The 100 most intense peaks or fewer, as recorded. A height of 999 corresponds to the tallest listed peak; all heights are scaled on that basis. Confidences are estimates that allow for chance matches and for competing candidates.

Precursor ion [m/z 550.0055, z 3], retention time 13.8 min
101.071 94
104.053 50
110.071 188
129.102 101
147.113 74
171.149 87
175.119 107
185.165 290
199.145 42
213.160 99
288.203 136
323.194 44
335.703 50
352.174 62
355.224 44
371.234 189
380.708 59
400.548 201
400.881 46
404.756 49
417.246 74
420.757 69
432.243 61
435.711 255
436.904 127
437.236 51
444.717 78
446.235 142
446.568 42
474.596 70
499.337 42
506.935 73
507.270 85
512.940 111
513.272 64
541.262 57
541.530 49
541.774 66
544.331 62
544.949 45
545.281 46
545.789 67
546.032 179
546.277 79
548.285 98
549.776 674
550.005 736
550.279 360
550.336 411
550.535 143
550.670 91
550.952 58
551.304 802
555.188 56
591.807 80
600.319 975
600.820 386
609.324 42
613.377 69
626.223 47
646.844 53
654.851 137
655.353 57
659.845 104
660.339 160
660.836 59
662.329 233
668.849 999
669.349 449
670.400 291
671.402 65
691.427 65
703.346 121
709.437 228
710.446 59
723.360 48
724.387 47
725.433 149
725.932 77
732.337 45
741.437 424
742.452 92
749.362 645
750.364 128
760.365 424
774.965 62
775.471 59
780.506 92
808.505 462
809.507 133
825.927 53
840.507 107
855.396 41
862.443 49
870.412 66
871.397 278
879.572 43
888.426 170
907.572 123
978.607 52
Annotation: {"171.149": "a2+", "175.119": "y1+", "199.145": "b2+", "335.703": "y6++", "355.224": "b7++", "404.756": "b8++", "420.757": "y8++", "499.337": "y4+", "544.331": "prec-NH3+++", "550.005": "prec+++", "550.336": "prec+++ iso1", "550.670": "prec+++ iso2", "613.377": "y5+", "670.400": "y6+", "671.402": "y6+ iso1", "691.427": "b7-H2O+", "709.437": "b7+", "710.446": "b7+ iso1", "725.433": "y14++", "725.932": "y14++ iso1", "741.437": "y7+", "774.965": "y15++", "775.471": "y15++ iso1", "780.506": "a8+", "808.505": "b8+", "809.507": "b8+ iso1", "840.507": "y8+", "879.572": "a9+", "907.572": "b9+", "978.607": "b10+"}
Call: VVVRPASVVAGNKPVR
Chance of being right: 99%
PTMs: none; Elemental formula: C73H130N24O19; Precursor error: +0.2 ppm; Matched intensity: 27%; Backbone bonds with an ion: 9 of 15; Organism: Akkermansia muciniphila
Likely interfering peptide: KRVSQMTRPDHISNMEIR (4+, m/z 550.29): y2+ 288.203, y3+ 417.246, y4+ 548.285, y5+ 662.329, y6+ 749.362, y7+ 862.443

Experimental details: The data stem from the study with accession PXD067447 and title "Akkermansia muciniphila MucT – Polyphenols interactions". Species of origin: Akkermansia muciniphila ATCC BAA-835. The sample: strain: MucT (ATCC BAA-835); material: cells; medium: basal medium; treatment: vehicle control; time: 21 h. Digestion of the proteins employed trypsin. Spectra were acquired by HCD fragmentation; the instrument was Orbitrap Exploris 480.